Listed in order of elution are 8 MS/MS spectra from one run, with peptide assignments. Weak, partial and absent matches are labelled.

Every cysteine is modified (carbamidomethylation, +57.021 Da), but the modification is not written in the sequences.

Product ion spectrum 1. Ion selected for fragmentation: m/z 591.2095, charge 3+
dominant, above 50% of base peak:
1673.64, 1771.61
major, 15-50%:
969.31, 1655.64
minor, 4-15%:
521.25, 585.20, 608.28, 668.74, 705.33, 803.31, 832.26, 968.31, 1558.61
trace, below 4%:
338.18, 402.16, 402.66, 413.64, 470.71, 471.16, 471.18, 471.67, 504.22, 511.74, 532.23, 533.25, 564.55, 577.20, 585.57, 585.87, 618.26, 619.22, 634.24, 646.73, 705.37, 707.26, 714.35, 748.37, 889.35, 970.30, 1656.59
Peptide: DRDY(ph)SDHPSGGS(ph)YR
ID confidence: high, 85%
PTMs: phosphorylation on Y4 and phosphorylation on S12
Precursor error: +1.7 ppm
Bonds covered: 5 of 13
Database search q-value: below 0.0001
Measured neutral mass: 1770.607 Da
Residues the ladder does not order: R2-D6, P8-S9, G10-S12, Y13-R14
Labelled peaks:
- y2, 338.18
- y5, 619.22
- y7, 803.31
- y7^2, 402.16
- y13, 1656.59
- b6, 832.26
- b7, 969.31
- b9^2, 577.20
- y5-H3PO4, 521.25
- y6-H3PO4, 608.28
- y7-H3PO4, 705.33
- y13-H3PO4, 1558.61
- b12-H3PO4^2, 668.74
- precursor-H2O^3, 585.20
- precursor, 1771.61

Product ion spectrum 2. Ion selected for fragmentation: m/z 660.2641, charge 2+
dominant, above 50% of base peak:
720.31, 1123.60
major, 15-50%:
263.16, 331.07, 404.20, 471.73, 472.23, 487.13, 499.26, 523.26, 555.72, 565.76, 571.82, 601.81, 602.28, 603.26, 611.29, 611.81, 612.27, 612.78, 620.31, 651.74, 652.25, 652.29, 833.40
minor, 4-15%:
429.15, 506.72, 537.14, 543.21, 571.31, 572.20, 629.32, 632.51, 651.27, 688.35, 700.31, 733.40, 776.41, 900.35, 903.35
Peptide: DY(ph)QLSEEEAR
ID confidence: low, 60%
Measured neutral mass: 1318.514 Da
Labelled peaks:
- y6, 720.31
- y7, 833.40
- b3, 487.13
- y8-H2O^2, 472.23
- a2, 331.07
- precursor-H2O^2, 651.27
- precursor-NH3^2, 651.74

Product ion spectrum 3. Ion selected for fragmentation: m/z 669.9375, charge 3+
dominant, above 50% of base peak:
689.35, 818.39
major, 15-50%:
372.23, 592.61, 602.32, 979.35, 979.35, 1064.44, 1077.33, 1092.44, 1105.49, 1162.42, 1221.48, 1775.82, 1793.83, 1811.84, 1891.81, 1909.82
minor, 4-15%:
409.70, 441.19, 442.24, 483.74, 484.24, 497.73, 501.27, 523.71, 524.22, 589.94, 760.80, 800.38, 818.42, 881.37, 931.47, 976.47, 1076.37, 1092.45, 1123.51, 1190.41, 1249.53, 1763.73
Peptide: SRPTS(ph)EGS(ph)DIESTEPQK
ID confidence: moderate, 75%
Alternative assignments: S(ph)RPTS(ph)EGSDIESTEPQK (very low, 10%)
Source protein: La-related protein 7 (LARP7, Q4G0J3)
Measured neutral mass: 2006.791 Da
Labelled peaks, assuming the first:
- y3, 372.23
- y4, 501.27
- y5, 602.32
- y6, 689.35
- y7, 818.39
- y7^2, 409.70
- y8, 931.47
- b4, 442.24
- b9, 1077.33
- b10, 1190.41
- y4-NH3, 484.24
- y7-H2O, 800.38
- b9-H3PO4, 979.35
- b10-H3PO4, 1092.44
- b11-H3PO4, 1221.48
- b16-H3PO4, 1763.73
- a10, 1162.42

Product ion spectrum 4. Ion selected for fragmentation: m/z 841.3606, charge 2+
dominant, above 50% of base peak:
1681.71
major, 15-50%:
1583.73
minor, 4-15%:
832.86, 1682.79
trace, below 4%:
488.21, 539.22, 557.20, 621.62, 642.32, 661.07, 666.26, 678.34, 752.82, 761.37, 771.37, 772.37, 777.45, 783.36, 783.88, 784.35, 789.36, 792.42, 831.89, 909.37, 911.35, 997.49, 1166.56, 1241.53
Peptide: (ac)-ADSGLREPQEDS(ph)QK
ID confidence: high, 90%
PTMs: acetylation on the N-terminus and phosphorylation on S12
Precursor error: +4.4 ppm
Bonds covered: 3 of 13
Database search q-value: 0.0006
Source protein: Torsin-1A-interacting protein 2 (TOR1AIP2, Q8NFQ8)
Measured neutral mass: 1680.707 Da
Residues the ladder does not order: A1-R6, P8-E10, D11-K14
Labelled peaks:
- y4, 557.20
- y7, 911.35
- b6, 642.32
- b7, 771.37
- y12-H3PO4^2, 678.34
- precursor-NH3^2, 832.86
- precursor, 1681.71

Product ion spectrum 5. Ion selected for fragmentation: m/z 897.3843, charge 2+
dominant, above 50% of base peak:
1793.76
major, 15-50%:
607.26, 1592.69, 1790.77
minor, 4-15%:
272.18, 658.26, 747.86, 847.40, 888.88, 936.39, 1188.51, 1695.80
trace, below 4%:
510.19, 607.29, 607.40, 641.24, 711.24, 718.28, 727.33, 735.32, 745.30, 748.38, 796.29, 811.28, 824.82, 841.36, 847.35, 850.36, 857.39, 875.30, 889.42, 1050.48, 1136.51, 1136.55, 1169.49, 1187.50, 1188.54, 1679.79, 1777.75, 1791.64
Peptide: NSPNNMSLSNQPGT(ph)PR
ID confidence: high, 90%
PTMs: phosphorylation on T14
Precursor error: -1.3 ppm
Bonds covered: 7 of 15
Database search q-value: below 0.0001
Source protein: Single-stranded DNA-binding protein 2 (SSBP2, P81877)
Measured neutral mass: 1792.754 Da
Residues the ladder does not order: N1-S2, P3-M6, S9-N10, P12-T14, P15-R16
Labelled peaks:
- y2, 272.18
- y5, 607.26
- y6, 735.32
- y8, 936.39
- y10, 1136.51
- y14, 1592.69
- b6, 658.26
- b7, 745.30
- b11, 1187.50
- y6-NH3, 718.28
- y14-H3PO4^2, 747.86
- b5-NH3, 510.19
- b6-NH3, 641.24
- b8-NH3, 841.36
- b11-H2O, 1169.49
- precursor-NH3^2, 888.88
- precursor, 1793.76

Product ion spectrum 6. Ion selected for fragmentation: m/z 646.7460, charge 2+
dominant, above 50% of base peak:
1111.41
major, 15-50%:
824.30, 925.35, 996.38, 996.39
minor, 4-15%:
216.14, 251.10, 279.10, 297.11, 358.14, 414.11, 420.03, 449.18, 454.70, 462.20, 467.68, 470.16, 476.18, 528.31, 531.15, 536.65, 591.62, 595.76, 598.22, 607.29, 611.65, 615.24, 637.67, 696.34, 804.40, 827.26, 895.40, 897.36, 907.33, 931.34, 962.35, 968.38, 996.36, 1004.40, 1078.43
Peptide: GLHGTDY(ph)TADY
ID confidence: very high, 99%
PTMs: phosphorylation on Y7
Precursor error: +1.3 ppm
Bonds covered: 4 of 10
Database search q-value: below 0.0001
Source protein: Importin-13 (IPO13, O94829)
Measured neutral mass: 1291.477 Da
Residues the ladder does not order: G1-Y7
Labelled peaks:
- y2, 297.11
- b7, 824.30
- b8, 925.35
- b9, 996.38
- b10, 1111.41
- y2-H2O, 279.10
- b8-H2O, 907.33
- a9, 968.38
- int DY(ph)TA, 531.15

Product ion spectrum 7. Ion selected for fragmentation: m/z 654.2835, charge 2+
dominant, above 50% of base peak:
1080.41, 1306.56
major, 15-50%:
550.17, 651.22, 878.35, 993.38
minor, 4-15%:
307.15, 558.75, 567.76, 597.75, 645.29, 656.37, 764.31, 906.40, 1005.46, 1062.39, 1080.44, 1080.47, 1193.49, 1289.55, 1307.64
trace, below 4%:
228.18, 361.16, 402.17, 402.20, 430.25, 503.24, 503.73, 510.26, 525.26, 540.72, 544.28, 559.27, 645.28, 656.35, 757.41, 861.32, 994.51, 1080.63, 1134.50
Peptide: (ac)-MEVDY(ph)SVSKK
ID confidence: moderate, 80%
Alternative assignments: (ac)-MEVDYSVS(ph)KK (very low, 5%)
Source protein: Insulin-like growth factor 2 mRNA-binding protein 2 (IGF2BP2, Q9Y6M1)
Measured neutral mass: 1306.552 Da
Labelled peaks, assuming the first:
- y7, 906.40
- y8, 1005.46
- y8^2, 503.24
- y9, 1134.50
- y9^2, 567.76
- b3, 402.17
- y9-H2O^2, 558.75
- precursor-H2O^2, 645.28

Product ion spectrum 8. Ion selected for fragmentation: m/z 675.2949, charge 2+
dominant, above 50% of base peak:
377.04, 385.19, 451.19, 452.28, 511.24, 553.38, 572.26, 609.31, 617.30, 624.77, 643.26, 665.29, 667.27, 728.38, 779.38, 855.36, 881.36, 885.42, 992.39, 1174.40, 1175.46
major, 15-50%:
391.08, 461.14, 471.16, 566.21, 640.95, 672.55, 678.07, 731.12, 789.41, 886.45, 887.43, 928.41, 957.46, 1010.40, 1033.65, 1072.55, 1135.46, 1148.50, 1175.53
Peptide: TIY(ph)NLVDM(ox)ER
ID confidence: very high, 98%
PTMs: phosphorylation on Y3 and oxidation on M8
Precursor error: +1.4 ppm
Bonds covered: 6 of 9
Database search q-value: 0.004
Source protein: Integrator complex subunit 13 (INTS13, Q9NVM9)
Measured neutral mass: 1348.575 Da
Residues the ladder does not order: Y3-L5, M8-E9
Labelled peaks:
- y3, 451.19
- y4, 566.21
- y5, 665.29
- y8, 1135.46
- y9^2, 624.77
- b9, 1175.46

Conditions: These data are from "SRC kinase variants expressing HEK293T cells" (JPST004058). The biological material was derived from Homo sapiens. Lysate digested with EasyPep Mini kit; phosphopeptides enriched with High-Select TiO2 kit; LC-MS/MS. Recorded for this sample: strain: HEK293T; material: cell lysate; extract: TiO2 phosphopeptide enrichment. Proteins were subjected to digestion with trypsin.